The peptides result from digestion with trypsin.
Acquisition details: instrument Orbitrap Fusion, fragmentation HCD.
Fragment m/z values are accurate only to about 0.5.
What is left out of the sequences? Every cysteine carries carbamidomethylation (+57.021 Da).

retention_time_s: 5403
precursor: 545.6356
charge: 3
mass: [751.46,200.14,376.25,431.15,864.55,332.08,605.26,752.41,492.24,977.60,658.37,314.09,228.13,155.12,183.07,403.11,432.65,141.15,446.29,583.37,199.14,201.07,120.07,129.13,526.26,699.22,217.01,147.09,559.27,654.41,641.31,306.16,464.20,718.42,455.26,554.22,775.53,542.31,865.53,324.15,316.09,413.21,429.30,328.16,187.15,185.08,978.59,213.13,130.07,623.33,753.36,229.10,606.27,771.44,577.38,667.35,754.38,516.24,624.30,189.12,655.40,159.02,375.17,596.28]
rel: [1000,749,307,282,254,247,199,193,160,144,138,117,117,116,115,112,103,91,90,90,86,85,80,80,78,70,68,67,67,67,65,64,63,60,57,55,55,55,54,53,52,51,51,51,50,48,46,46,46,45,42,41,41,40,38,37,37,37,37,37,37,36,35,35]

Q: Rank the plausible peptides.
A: NIDTDVIIPAHWLK
Assignment confidence: 99%

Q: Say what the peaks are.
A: 129.13: y1-H2O; 147.09: y1; 200.14: a2; 228.13: b2; 376.25: y6++; 429.30: y3-NH3; 432.65: y7++; 446.29: y3; 542.31: b5-NH3; 559.27: b5; 583.37: y4; 641.31: b6-NH3; 654.41: y5; 655.40: y5 isotope; 658.37: b6; 751.46: y6; 752.41: y6 isotope; 771.44: b7; 864.55: y7; 865.53: y7 isotope; 977.60: y8; 978.59: y8 isotope

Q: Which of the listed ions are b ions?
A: b2, b5, b6 and b7.